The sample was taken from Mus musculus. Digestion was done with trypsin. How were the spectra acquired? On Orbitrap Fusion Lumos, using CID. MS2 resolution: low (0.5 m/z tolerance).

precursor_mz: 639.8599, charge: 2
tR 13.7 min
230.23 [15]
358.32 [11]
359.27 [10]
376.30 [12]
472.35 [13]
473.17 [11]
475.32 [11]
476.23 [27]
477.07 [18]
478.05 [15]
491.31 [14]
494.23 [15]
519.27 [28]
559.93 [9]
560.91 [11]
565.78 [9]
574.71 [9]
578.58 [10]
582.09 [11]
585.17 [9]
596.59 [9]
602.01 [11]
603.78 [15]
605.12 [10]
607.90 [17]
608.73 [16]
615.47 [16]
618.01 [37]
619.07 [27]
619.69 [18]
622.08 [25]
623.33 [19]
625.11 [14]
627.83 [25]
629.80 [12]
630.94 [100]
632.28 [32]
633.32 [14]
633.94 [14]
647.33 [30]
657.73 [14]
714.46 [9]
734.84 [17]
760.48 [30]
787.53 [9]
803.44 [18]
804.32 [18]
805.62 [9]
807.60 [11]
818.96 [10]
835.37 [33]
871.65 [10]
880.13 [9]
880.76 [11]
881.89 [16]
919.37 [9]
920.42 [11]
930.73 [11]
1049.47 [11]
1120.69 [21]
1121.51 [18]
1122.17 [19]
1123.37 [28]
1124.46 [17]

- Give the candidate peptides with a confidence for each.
  [+229.1629]-EMAADGVK[+229.1629]
Chance of being right: 95%

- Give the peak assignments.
  358.32 [y1-H2O], 376.30 [y1], 475.32 [y2], 630.94 [parent-H2O(2+)], 632.28 [b4], 633.32 [b4 iso1], 647.33 [y4], 920.42 [y7]

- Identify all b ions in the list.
  b4.

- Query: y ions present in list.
  y1, y2, y4 and y7.